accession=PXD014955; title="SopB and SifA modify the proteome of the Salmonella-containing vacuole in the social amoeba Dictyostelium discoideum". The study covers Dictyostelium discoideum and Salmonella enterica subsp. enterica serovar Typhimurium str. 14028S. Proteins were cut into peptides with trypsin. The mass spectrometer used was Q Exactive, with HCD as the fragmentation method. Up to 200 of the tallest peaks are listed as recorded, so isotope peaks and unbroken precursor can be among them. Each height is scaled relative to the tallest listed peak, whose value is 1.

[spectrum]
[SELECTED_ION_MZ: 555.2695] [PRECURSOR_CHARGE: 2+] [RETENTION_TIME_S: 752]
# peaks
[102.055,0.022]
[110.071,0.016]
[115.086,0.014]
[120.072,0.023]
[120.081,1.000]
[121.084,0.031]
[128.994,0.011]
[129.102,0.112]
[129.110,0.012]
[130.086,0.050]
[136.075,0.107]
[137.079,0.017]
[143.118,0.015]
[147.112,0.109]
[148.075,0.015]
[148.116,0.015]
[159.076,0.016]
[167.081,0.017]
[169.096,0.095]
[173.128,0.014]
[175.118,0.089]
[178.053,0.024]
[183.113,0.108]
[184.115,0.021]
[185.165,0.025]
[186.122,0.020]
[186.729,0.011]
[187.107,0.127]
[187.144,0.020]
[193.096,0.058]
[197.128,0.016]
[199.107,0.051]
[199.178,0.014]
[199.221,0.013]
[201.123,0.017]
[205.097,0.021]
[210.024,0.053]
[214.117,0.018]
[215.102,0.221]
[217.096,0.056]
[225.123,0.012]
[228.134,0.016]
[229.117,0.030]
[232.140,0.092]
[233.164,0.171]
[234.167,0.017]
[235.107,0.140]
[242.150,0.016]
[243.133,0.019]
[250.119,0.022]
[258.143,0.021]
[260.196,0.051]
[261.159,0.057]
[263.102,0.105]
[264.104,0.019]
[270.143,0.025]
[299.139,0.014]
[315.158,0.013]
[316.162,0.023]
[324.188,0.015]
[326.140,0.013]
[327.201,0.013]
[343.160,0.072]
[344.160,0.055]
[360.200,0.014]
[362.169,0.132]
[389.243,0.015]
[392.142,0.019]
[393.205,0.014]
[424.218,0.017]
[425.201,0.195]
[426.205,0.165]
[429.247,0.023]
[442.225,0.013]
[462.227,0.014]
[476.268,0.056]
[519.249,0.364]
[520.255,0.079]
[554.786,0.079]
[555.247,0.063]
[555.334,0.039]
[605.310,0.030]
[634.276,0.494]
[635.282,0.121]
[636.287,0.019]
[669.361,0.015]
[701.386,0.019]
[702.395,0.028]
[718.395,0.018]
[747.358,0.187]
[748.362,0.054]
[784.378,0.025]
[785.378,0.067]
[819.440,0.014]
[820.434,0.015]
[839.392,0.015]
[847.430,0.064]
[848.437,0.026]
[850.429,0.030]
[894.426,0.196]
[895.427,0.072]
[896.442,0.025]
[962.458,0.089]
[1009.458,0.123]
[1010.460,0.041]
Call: FDELESELK 98%
Precursor mass error: -3.9 ppm
Matched intensity: 38%
Bonds covered: 8 of 8
Source protein: Vacuolar proton translocating ATPase 100 kDa subunit (vatM, Q54E04)
Position in protein: 107-115
Organism: Dictyostelium discoideum
Observed mass: 1108.524 Da
Order not shown by the fragments: none
Peak identities:
102.055,imm E
120.081,imm F
121.084,imm F iso1
129.102,y1-H2O
130.086,y1-NH3
147.112,y1
148.116,y1 iso1
235.107,a2
260.196,y2
263.102,b2
264.104,b2 iso1
389.243,y3
392.142,b3
424.218,y7(2+)
476.268,y4
605.310,y5
634.276,b5
635.282,b5 iso1
636.287,b5 iso2
718.395,y6
847.430,y7
848.437,y7 iso1
962.458,y8
Probably co-isolated: VDFLDGTEGR (2+), giving y1 175.118, b2 215.102, y2 232.140, b3 362.169, y4 462.227, y5 519.249, y7 747.358, y8 894.426, y9 1009.458